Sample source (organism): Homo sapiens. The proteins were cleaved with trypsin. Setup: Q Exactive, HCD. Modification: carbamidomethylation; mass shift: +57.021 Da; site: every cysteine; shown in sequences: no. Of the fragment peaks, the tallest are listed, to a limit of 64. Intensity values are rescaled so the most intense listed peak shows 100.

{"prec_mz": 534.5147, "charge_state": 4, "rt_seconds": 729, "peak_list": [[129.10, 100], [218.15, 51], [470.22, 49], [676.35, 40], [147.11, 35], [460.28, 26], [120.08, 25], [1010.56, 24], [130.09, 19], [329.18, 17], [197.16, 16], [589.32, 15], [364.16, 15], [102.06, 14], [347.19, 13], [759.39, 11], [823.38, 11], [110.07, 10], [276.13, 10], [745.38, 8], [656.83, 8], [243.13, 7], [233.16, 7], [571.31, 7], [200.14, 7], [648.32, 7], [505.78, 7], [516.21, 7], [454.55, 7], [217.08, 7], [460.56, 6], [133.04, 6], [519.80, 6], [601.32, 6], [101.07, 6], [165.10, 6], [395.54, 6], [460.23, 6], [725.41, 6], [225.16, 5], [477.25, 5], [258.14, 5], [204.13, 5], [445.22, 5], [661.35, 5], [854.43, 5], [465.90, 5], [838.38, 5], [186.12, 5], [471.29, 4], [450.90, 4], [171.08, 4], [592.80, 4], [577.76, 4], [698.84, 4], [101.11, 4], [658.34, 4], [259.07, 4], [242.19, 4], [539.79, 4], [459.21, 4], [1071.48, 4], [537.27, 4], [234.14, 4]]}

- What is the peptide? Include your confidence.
  KIFQAHKNCGQM[+15.9949]SEIEAK (prob. 0.99)

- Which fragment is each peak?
  101.07 (immonium Q), 101.11 (a1), 102.06 (immonium E), 110.07 (immonium H), 120.08 (immonium F), 129.10 (y1-18), 130.09 (y1-17), 133.04 (immonium C(cam)), 147.11 (y1), 186.12 (b3-18^2+), 200.14 (y2-18), 217.08 (int. SE), 218.15 (y2), 225.16 (b2-17), 242.19 (b2), 243.13 (int. EI), 276.13 (int. FQ), 329.18 (y3-18), 347.19 (y3), 395.54 (b10^3+), 459.21 (int. SEIE), 460.28 (y4), 571.31 (y5-18), 589.32 (y5), 592.80 (b10^2+), 648.32 (b11-17^2+), 656.83 (b11^2+), 658.34 (y6-18), 676.35 (y6), 725.41 (b6), 759.39 (y7-64), 823.38 (y7), 838.38 (b14^2+)

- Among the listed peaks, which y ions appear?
  y1, y2, y3, y4, y5, y6 and y7.